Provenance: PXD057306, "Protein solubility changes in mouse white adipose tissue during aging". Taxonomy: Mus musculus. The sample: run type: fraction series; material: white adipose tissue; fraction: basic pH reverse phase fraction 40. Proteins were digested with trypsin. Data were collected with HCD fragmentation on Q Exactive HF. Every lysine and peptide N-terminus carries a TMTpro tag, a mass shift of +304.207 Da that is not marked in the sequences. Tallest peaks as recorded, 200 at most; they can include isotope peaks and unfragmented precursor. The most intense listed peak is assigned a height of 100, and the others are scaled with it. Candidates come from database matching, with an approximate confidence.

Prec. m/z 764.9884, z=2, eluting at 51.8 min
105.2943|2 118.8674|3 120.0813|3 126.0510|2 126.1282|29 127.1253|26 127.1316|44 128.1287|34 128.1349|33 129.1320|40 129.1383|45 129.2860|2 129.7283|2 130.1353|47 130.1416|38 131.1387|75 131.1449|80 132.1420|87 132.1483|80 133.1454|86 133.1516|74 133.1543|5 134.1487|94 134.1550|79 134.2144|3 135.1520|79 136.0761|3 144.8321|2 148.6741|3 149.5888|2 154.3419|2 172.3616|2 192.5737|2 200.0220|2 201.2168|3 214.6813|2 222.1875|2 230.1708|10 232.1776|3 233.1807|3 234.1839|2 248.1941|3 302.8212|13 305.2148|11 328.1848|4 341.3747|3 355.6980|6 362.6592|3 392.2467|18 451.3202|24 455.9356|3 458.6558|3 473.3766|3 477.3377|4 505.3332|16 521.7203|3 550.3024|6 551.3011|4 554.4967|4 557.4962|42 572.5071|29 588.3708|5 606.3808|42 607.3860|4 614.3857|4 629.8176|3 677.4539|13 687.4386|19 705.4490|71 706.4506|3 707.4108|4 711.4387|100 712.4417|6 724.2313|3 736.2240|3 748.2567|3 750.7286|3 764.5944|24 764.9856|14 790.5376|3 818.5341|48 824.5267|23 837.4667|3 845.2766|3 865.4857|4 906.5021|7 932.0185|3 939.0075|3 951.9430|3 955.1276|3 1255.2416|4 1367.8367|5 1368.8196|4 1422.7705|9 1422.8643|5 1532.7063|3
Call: SLTVIPYK
Estimated confidence: secure
Other possibilities: none in contention
Formula: C60[13C]14H123N11[15N]4O18
Theoretical neutral mass: 1527.9522 Da
Cleavages seen: 7 of 7
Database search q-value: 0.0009
Order taken from the database: none
Ion assignments: 711.44 y3, 134.15 tag reporter, 132.14 tag reporter, 133.15 tag reporter, 131.14 tag reporter, 132.15 tag reporter, 134.16 tag reporter, 135.15 tag reporter, 131.14 tag reporter, 133.15 tag reporter, 705.45 b4, 818.53 b5, 130.14 tag reporter, 129.14 tag reporter, 127.13 tag reporter, 606.38 b3, 129.13 tag reporter, 130.14 tag reporter, 128.13 tag reporter, 128.13 tag reporter, 126.13 tag reporter, 127.13 tag reporter, 451.32 y1, 824.53 y4, 687.44 b4-H2O, 392.25 b1, 505.33 b2, 764.99 p²⁺, 677.45 a4, 305.21 tag ion, 712.44 y3 iso1, 588.37 b3-H2O, 133.15 tag reporter, 607.39 b3 iso1, 477.34 a2, 614.39 y2, 706.45 b4 iso1, 136.08 Imm-Y, 790.54 a5